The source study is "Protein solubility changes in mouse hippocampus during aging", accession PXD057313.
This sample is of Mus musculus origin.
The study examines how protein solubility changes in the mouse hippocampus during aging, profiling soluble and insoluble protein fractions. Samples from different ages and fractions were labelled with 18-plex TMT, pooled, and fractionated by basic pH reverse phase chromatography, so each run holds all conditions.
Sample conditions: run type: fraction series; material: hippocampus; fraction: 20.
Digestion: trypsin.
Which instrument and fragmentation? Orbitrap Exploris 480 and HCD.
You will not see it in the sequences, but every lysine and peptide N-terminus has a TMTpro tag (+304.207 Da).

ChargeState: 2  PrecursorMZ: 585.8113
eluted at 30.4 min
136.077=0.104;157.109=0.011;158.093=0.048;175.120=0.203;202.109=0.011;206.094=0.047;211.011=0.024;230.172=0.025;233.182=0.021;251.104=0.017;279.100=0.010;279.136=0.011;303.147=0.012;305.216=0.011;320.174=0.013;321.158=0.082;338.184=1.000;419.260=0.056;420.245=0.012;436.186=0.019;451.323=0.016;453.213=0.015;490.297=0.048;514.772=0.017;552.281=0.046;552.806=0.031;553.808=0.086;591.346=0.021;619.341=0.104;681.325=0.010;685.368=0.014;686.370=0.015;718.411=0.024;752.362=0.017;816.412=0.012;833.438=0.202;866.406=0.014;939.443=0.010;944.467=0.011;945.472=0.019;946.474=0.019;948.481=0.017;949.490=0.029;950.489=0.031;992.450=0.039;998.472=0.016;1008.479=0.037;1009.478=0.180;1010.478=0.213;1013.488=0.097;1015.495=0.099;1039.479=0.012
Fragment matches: 338.184: y2, 175.120: y1, 833.438: b5, 136.077: immonium Y, 619.341: b3, 321.158: y2-17, 419.260: b1, 158.093: y1-17, 490.297: b2, 552.281: y4, 718.411: b4, 591.346: a3, 436.186: y3-17, 752.362: y6, 251.104: int(DY-28), 453.213: y3, 320.174: y2-18, 816.412: b5-17, 157.109: y1-18, 305.216: intact tag, 279.100: int(DY), 681.325: y5
Plausible peptides:
#1 NAEVDYR	99%
Modified residues: only the fixed ones; Monoisotopic mass: 1169.6001 Da; Mass error: +6.7 ppm; Backbone bonds with an ion: 6 of 6; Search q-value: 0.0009; Taxon: Mus musculus; Order taken from the database: none